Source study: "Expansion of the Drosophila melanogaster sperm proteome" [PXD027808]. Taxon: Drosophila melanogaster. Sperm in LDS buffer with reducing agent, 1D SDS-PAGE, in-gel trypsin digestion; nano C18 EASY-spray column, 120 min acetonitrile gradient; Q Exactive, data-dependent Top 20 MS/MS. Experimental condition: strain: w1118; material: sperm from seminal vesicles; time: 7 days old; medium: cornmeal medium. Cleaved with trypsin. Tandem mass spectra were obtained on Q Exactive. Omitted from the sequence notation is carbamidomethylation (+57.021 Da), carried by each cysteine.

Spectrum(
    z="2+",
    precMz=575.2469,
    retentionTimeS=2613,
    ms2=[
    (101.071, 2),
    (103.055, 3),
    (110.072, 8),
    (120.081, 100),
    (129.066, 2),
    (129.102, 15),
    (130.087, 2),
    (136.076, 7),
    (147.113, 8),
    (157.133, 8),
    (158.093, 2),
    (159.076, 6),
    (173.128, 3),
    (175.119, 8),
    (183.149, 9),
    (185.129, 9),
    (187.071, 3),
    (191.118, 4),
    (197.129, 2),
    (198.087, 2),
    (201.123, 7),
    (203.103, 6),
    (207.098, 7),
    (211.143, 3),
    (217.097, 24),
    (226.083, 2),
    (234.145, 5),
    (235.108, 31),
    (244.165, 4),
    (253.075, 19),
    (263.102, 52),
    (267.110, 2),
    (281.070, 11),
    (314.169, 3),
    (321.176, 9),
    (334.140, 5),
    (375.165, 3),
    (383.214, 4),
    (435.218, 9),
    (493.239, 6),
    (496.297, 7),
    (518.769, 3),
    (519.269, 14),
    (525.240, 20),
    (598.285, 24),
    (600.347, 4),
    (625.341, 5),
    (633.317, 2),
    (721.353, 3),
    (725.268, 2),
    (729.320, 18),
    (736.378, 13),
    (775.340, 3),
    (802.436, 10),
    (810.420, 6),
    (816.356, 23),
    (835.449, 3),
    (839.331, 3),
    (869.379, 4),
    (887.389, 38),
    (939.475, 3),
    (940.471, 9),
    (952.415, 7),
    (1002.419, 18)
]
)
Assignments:
immonium F	120.081
y1-H2O	129.102
y1-NH3	130.087
immonium Y	136.076
y1	147.113
int(AS)	159.076
int(DA)	187.071
y2	234.145
a2	235.108
b2	263.102
y3	321.176
b3	334.140
y4	435.218
y5	598.285
y6	729.320
y7	816.356
y8-H2O	869.379
y8	887.389
y9	1002.419
Best match: FDASMYNSSK (99%)
Formula: C49H72N12O18S | Theoretical neutral mass: 1148.4808 Da | Error: -1.4 ppm | Intensity explained: 57% | Bond coverage: 9 of 9 | Taxon: Drosophila melanogaster | Stretches of unproven order: none